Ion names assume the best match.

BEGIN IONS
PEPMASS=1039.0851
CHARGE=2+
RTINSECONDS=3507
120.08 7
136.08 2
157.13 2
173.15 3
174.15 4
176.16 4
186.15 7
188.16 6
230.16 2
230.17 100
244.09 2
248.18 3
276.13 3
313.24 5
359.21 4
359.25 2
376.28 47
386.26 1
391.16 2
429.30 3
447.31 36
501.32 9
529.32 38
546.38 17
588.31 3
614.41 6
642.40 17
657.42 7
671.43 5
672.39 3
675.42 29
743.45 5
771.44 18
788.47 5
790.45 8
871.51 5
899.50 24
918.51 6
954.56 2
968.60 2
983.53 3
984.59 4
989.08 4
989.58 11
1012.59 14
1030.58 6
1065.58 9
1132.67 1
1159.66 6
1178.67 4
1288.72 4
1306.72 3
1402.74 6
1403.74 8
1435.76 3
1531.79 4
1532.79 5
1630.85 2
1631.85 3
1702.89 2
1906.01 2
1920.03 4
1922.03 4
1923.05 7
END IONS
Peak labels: {"120.08": "immonium F", "230.17": "tag ion", "244.09": "int. QD", "276.13": "int. FQ", "359.25": "y1-NH3+", "376.28": "y1+", "391.16": "int. FQD", "429.30": "y2-H2O+", "447.31": "y2+", "501.32": "a2+", "529.32": "b2+", "546.38": "y3+", "614.41": "a3+", "642.40": "b3+", "657.42": "y4-H2O+", "675.42": "y4+", "743.45": "a4+", "771.44": "b4+", "790.45": "y5+", "871.51": "a5+", "899.50": "b5+", "918.51": "y6+", "984.59": "a6+", "1012.59": "b6+", "1030.58": "prec-NH3++", "1065.58": "y7+", "1159.66": "b7+", "1178.67": "y8+", "1288.72": "y9-H2O+", "1306.72": "y9+", "1402.74": "b9+", "1403.74": "b9+ isotope", "1435.76": "y10+", "1531.79": "b10+", "1532.79": "b10+ isotope", "1630.85": "b11+", "1631.85": "b11+ isotope"}
Best hit: (+229.16)-AK(+100.02)LEQLFQDEVAK(+229.16)
Estimated probability: 0.90
Next best: n/a
Elemental formula: C88[13C]8H155N19[15N]2O29
Theoretical neutral mass: 2076.1509 Da
Matched intensity: 83%
Cleavages seen: 11 of 12
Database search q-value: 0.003
Protein's organism: Mus musculus
Precursor neutral mass: 2076.156 Da

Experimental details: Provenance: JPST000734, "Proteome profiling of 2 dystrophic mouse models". The biological material was derived from Mus musculus. The sample: strain: C57BL/6 background; material: tibialis anterior muscle; health: mixed: healthy and Duchenne muscular dystrophy models; time: 16 weeks of age; multiplexed genotypes: wild type, mdx, mdx52 (3 mice each); fraction: IEF fraction 19. Proteins were proteolysed with trypsin. Acquisition: HCD on Q Exactive.